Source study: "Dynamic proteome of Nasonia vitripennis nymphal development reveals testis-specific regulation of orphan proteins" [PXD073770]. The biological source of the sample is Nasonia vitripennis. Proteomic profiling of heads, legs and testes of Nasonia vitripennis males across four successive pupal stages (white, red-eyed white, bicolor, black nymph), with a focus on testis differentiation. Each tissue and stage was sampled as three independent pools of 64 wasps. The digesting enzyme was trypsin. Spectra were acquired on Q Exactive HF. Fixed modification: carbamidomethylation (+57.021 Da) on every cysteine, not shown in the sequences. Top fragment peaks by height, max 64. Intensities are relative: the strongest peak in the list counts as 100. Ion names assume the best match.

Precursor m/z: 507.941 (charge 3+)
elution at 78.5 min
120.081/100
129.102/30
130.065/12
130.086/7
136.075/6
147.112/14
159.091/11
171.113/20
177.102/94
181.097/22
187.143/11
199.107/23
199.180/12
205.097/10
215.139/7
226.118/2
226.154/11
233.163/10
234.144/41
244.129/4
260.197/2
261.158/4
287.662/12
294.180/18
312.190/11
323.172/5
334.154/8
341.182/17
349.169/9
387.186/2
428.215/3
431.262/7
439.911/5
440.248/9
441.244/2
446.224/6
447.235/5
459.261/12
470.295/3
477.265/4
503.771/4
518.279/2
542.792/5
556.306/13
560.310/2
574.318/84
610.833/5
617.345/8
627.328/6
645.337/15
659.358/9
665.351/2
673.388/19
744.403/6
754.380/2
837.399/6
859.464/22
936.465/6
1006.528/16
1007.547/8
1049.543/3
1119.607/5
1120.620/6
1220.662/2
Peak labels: 147.112 y1, 234.144 y2, 349.169 y3, 477.265 y4, 574.318 y5, 287.662 y5^2, 673.388 y6, 859.464 y7, 1006.528 y8, 503.771 y8^2, 1119.607 y9, 560.310 y9^2, 1220.662 y10, 610.833 y10^2, 659.358 y11^2, 439.911 y11^3, 205.097 b2, 129.102 y1-H2O, 130.086 y1-NH3, 459.261 y4-H2O, 556.306 y5-H2O, 645.337 b6-H2O, 177.102 a2, 171.113 internal PT-CO, 181.097 internal PT-H2O, 187.143 internal TL-CO, 199.107 internal PT, 215.139 internal TL, 226.154 internal PK, 233.163 internal LF-CO, 244.129 internal KD, 261.158 internal LF, 294.180 internal PTL-H2O, 312.190 internal PTL, 334.154 internal FW, 341.182 internal PKD, 428.215 internal PKDS, 440.248 internal VPKD, 447.235 internal LFW, 744.403 internal PTLFWV, 120.081 immonium F, 159.091 immonium W
Call: GFPTLFWVPKDSK 99%
Modifications: none
Formula: C75H108N16O18
Theoretical neutral mass: 1520.8028 Da
Explained intensity: 87%
Bond coverage: 11 of 12
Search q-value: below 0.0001
Stretches of unproven order: G1-F2
Further peaks fit a co-eluting peptide: LLDKLVGDFIEEK/3 at m/z 506.95, with 470.295 b4, 518.279 y4, 665.351 y5, 837.399 y7, 936.465 y8, 1049.543 y9